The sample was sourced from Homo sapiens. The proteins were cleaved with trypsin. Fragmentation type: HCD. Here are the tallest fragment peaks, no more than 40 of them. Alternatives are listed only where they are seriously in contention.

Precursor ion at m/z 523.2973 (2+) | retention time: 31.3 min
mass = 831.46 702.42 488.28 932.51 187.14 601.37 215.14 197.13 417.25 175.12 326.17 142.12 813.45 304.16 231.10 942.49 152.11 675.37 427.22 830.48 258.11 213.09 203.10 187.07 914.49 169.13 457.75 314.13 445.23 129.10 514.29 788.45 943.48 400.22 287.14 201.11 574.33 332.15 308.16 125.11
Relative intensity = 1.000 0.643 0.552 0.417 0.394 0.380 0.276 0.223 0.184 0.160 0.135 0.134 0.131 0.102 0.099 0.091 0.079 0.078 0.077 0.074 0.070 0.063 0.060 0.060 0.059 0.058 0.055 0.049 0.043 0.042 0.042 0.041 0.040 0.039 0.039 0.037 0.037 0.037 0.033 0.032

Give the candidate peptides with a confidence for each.
LTQ[+0.9840]TLAIER 99%

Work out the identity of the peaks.
175.12 = y1+; 304.16 = y2+; 417.25 = y3+; 488.28 = y4+; 601.37 = y5+; 702.42 = y6+; 831.46 = y7+; 932.51 = y8+; 215.14 = b2+; 445.23 = b4+; 287.14 = y2-NH3+; 400.22 = y3-NH3+; 813.45 = y7-H2O+; 914.49 = y8-H2O+; 457.75 = y8-H2O++; 197.13 = b2-H2O+; 326.17 = b3-H2O+; 427.22 = b4-H2O+; 187.14 = a2+; 514.29 = prec-H2O++; 203.10 = internal TQ[+0.9840]-CO; 213.09 = internal TQ[+0.9840]-H2O; 231.10 = internal TQ[+0.9840]; 314.13 = internal TQ[+0.9840]T-H2O; 332.15 = internal TQ[+0.9840]T

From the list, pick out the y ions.
y1, y2, y3, y4, y5, y6, y7 and y8.